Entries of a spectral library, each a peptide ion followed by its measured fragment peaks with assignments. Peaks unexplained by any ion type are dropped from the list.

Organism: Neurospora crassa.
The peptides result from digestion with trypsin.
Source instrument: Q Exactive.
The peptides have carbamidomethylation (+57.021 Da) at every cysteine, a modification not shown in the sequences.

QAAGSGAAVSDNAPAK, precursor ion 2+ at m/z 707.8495
"101.0710","12" (a1+)
"129.1020","22" (y1-H2O+)
"147.1130","28" (y1+)
"169.0970","14" (internal-AP)
"172.1080","42" (a2+)
"182.0930","27" (b2-H2O+)
"183.0760","12" (b2-NH3+)
"200.1030","48" (b2+)
"216.0980","11" (internal-AGS)
"218.1500","12" (y2+)
"253.1300","9" (b3-H2O+)
"254.1130","36" (b3-NH3+)
"271.1390","21" (b3+)
"283.1400","10" (internal-NAP)
"311.1350","29" (b4-NH3+)
"315.2020","100" (y3+)
"386.2410","18" (y4+)
"398.1650","10" (b5-NH3+)
"455.1890","11" (b6-NH3+)
"500.2830","27" (y5+)
"526.2250","16" (b7-NH3+)
"596.2770","12" (b8-H2O+)
"615.3070","14" (y6+)
"698.8460","17" (precursor-H2O++)
"702.3410","56" (y7+)
"801.4070","30" (y8+)
"872.4460","37" (y9+)
"897.3950","9" (b11-H2O+)
"943.4770","12" (y10+)
"1000.5080","21" (y11+)
"1082.4750","11" (b13-H2O+)
"1144.5410","12" (y13+)
"1215.5800","11" (y14+)
Chance of being right: 99%